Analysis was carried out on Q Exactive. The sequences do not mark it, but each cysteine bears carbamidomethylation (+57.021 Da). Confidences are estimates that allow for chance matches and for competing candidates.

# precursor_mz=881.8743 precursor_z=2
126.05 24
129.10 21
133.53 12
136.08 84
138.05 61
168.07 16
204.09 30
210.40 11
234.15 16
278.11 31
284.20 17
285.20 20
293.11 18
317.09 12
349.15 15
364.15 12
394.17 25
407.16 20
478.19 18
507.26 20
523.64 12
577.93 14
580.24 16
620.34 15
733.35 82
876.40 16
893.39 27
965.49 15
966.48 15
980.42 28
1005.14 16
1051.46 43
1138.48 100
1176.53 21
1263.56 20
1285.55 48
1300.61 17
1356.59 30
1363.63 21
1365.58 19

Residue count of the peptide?
16 residues long.

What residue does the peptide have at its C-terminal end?
Lysine (K)

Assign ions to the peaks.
{"129.10": "y1-H2O", "136.08": "immonium Y", "234.15": "y2", "278.11": "b3", "293.11": "internal-YE", "364.15": "internal-YEA", "394.17": "y3", "407.16": "b4", "478.19": "b5", "507.26": "y4", "733.35": "y6", "893.39": "y7", "980.42": "y8", "1051.46": "y9", "1138.48": "y10", "1285.55": "y11", "1356.59": "y12"}

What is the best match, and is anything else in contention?
GGYEAFSASCPELCSK (confidence 99%)

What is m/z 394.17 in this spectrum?
The ion at m/z 394.17 is y3, corresponding to the last 3 residues (CSK), charge 1+.

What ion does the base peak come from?
Assignment for m/z 1138.48: y10, i.e. the last 10 residues (SASCPELCSK), charge 1+.

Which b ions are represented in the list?
b3, b4 and b5.

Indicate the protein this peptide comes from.
Dual specificity protein phosphatase 1 (DUSP1, P28562), residues 123 to 138.